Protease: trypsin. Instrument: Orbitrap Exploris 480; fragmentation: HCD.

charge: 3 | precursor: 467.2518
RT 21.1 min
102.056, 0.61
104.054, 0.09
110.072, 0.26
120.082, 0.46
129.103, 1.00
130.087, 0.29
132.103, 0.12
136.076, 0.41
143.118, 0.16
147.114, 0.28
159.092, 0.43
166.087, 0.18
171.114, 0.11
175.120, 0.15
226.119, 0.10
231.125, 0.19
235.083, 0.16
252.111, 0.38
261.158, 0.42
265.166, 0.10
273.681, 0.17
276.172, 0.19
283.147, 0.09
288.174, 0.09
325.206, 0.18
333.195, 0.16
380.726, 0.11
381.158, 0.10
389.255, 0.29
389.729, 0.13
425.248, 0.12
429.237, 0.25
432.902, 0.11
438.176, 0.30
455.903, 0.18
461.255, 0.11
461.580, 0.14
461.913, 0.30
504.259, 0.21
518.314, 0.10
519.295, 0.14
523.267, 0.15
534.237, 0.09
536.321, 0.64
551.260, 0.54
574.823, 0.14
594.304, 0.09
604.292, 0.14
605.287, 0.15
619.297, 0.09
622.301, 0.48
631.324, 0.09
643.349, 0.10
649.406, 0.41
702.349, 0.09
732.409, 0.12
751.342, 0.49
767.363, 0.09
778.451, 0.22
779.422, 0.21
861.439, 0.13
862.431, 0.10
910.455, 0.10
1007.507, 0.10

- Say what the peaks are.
  147.114 = y1 +K | 261.158 = y2 +N | 389.255 = y3 +K | 536.321 = y4 +F | 649.406 = y5 +L | 325.206 = y5++ | 778.451 = y6 +E | 389.729 = y6++ | 425.248 = y7++ +A | 574.823 = y10++ +EGL | 643.349 = y11++ +H | 429.237 = y11+++ | 252.111 = b2 +NH | 381.158 = b3 +E | 438.176 = b4 +G | 551.260 = b5 +L | 622.301 = b6 +A | 751.342 = b7 +E | 129.103 = y1-H2O | 130.087 = y1-NH3 | 518.314 = y4-H2O | 519.295 = y4-NH3 | 380.726 = y6-H2O++ | 235.083 = b2-NH3 | 534.237 = b5-NH3 | 604.292 = b6-H2O | 523.267 = a5 | 594.304 = a6 | 461.580 = prec-NH3+++ | 143.118 = int GL-CO | 171.114 = int GL | 276.172 = int FK | 102.056 = imm. E | 110.072 = imm. H | 120.082 = imm. F

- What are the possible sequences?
  #1 NHEGLAELFKNK	99%